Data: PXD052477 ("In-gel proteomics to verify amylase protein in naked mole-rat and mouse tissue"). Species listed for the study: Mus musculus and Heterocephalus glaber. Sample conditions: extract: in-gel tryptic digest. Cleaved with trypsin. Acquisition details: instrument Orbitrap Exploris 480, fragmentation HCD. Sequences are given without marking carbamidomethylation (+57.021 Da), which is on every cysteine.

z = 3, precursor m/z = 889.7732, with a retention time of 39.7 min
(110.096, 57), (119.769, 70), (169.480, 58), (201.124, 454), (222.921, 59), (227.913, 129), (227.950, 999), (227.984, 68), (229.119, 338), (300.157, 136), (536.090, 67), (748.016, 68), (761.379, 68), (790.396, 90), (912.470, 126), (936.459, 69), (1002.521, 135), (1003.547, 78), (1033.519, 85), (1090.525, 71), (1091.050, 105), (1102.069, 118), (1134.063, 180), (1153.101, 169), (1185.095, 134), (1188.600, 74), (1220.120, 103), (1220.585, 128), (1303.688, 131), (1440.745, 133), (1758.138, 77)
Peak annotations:
y6+: 761.379
y8+: 1002.521
y11+: 1303.688
y12+: 1440.745
y15++: 912.470
y19++: 1134.063
y21++: 1220.120
b2+: 229.119
b3+: 300.157
b10+: 1090.525
y19-CH4SO++: 1102.069
a2+: 201.124
Sequence: DLATSDIQM[Oxidation]VHHSTILQNTEELR (prob. 90%)
Precursor mass error: +0.3 ppm
Backbone bonds with an ion: 9 of 22
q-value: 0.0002
Residues whose order the peaks leave open: D1-L2, S5-Q8, M9-V10, S13-I15, L16-Q17, N18-R23